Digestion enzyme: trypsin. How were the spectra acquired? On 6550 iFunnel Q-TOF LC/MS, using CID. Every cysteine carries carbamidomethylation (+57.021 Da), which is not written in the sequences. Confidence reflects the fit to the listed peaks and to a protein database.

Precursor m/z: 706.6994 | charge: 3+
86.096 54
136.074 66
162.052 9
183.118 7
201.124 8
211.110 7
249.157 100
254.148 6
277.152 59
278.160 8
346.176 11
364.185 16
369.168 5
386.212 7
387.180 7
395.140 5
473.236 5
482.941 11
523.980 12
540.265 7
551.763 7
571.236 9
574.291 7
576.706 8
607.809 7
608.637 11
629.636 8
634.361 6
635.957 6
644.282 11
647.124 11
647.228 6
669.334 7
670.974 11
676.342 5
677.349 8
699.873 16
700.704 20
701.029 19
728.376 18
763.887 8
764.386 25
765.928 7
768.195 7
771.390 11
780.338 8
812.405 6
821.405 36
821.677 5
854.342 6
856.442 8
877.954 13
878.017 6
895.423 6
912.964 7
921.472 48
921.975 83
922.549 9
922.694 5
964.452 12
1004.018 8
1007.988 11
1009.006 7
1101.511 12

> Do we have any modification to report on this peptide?
No modifications to list.

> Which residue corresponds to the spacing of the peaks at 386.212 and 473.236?
Here the gap is 87.024, a match for serine (S) with its residue mass of 87.032.

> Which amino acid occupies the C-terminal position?
Arginine, symbol R.

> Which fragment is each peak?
[(249.157, "a2"), (921.975, "y17^2 13C"), (136.074, "immonium Y"), (277.152, "b2"), (86.096, "immonium L/I"), (921.472, "y17^2"), (821.405, "y15^2"), (700.704, "parent-H2O^3"), (701.029, "parent-NH3^3"), (728.376, "y13^2"), (364.185, "b3"), (699.873, "y12^2"), (877.954, "y16^2"), (964.452, "y8"), (1101.511, "y9"), (346.176, "b3-H2O"), (780.338, "y6"), (763.887, "y14^2"), (912.964, "y17-NH3^2"), (574.291, "b5-H2O"), (386.212, "y3"), (607.809, "y10^2"), (812.405, "y15-H2O^2"), (473.236, "y4")]

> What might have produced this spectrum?
1. LYSLDAGAIIHALCFSPNR | very high

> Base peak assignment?
The peak at m/z 249.157 is the ion a2, which here means the first 2 residues (LY), charge 1+, minus CO.

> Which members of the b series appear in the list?
b2 and b3.

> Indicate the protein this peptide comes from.
Guanine nucleotide-binding protein subunit beta-like protein (L484_017402, W9R532, Morus notabilis), residues 231 to 249; number of other genes with the same peptide: 1.

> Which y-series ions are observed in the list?
y3, y4, y6, y8, y9, y10, y12, y13, y14, y15, y16 and y17.